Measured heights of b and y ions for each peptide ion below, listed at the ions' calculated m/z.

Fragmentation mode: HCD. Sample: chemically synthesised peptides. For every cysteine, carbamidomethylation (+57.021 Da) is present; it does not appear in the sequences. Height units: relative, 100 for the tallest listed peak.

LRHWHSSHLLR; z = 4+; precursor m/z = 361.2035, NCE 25
(288.203,100) <y2>
(401.287,86) <y3>
(175.119,69) <y1>
(425.238,63) <y7²⁺>
(407.251,59) <b3>
(356.709,41) <y6²⁺>
(521.260,29) <b8²⁺>
(345.854,26) <y8³⁺>
(712.410,26) <y6>
(269.677,22) <y4²⁺>
(270.192,22) <b2>
(283.828,22) <y7³⁺>
(365.698,17) <b5²⁺>
(201.147,16) <y3²⁺>
(391.541,15) <y9³⁺>
(347.842,14) <b8³⁺>
(538.346,14) <y4>
(625.378,13) <y5>
(593.331,12) <b4>
(204.129,9) <b3²⁺>
(452.730,9) <b7²⁺>
(518.278,9) <y8²⁺>
(297.169,8) <b4²⁺>
(313.193,7) <y5²⁺>
(409.214,7) <b6²⁺>
(904.454,6) <b7>
(443.574,5) <y10³⁺>
(730.390,5) <b5>
(586.807,4) <y9²⁺>

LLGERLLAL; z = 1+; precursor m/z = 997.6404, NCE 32
(884.556,100) <y8>
(569.341,37) <b5>
(585.408,30) <y5>
(866.546,25) <b8>
(795.509,10) <b7>
(682.425,9) <b6>
(227.175,7) <b2>
(771.472,4) <y7>
(413.239,3) <b4>
(284.197,2) <b3>

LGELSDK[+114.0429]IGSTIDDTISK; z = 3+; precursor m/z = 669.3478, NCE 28
(1036.516,100) <y10>
(678.330,58) <y6>
(300.155,44) <b3>
(791.415,37) <y7>
(857.436,34) <b7>
(946.976,34) <y17²⁺>
(797.402,28) <y14²⁺>
(892.462,26) <y8>
(979.494,25) <y9>
(171.113,24) <b2>
(853.944,21) <y15²⁺>
(1149.600,18) <y11>
(234.145,14) <y2>
(413.239,14) <b4>
(563.304,12) <y5>
(970.520,12) <b8>
(448.277,11) <y4>
(696.372,10) <y12²⁺>
(615.298,9) <b6>
(918.465,9) <y16²⁺>
(753.886,8) <y13²⁺>
(1027.542,8) <b9>
(500.271,7) <b5>
(1114.574,5) <b10>
(147.113,4) <y1>
(396.211,4) <y7²⁺>
(429.222,4) <b7²⁺>
(1215.622,4) <b11>
(347.229,3) <y3>
(446.735,2) <y8²⁺>
(514.275,2) <b9²⁺>
(575.304,2) <y11²⁺>
(608.314,2) <b11²⁺>
(779.883,2) <b14²⁺>
(1391.738,2) <y12>

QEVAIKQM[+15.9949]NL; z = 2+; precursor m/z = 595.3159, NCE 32
(649.334,100) <y5>
(258.108,70) <b2>
(833.455,62) <y7>
(762.418,54) <y6>
(932.523,45) <y8>
(521.239,34) <y4>
(357.177,29) <b3>
(393.180,19) <y3>
(246.145,17) <y2>
(529.769,14) <b9²⁺>
(428.214,12) <b4>
(132.102,8) <y1>
(541.298,5) <b5>
(669.393,4) <b6>
(1061.566,4) <y9>
(381.713,3) <y6²⁺>

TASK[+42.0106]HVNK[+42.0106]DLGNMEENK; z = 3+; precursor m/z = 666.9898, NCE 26
(821.346,100) <y7>
(533.270,67) <b9²⁺>
(913.939,54) <y15²⁺>
(173.092,27) <b2>
(934.430,25) <y8>
(1065.532,25) <b9>
(589.812,22) <b10²⁺>
(1049.457,22) <y9>
(650.281,20) <y5>
(764.324,17) <y6>
(261.156,16) <y2>
(475.756,15) <b8²⁺>
(666.357,13) <b6>
(519.241,12) <y4>
(785.370,12) <y13²⁺>
(780.400,10) <b7>
(949.457,10) <y16²⁺>
(610.285,6) <y10²⁺>
(147.113,5) <y1>
(390.198,5) <y3>
(567.289,5) <b5>
(870.423,5) <y14²⁺>
(950.505,5) <b8>
(467.719,4) <y8²⁺>
(618.323,4) <b11²⁺>
(1178.616,4) <b10>

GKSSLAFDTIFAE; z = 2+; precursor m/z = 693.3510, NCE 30
(219.098,100) <y2>
(148.060,88) <y1>
(1020.536,71) <b10>
(366.166,46) <y3>
(907.452,33) <b9>
(1167.604,30) <b11>
(691.377,26) <b7>
(544.309,23) <b6>
(473.272,19) <b5>
(806.404,15) <b8>
(186.124,14) <b2>
(454.230,11) <b9²⁺>

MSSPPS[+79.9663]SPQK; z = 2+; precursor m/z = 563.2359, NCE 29
(820.360,100) <y7>
(410.684,97) <y7²⁺>
(723.307,80) <y6>
(994.424,37) <y9>
(907.392,36) <y8>
(219.080,29) <b2>
(454.200,16) <y8²⁺>
(372.224,13) <y3>
(362.157,11) <y6²⁺>
(147.113,9) <y1>
(306.112,9) <b3>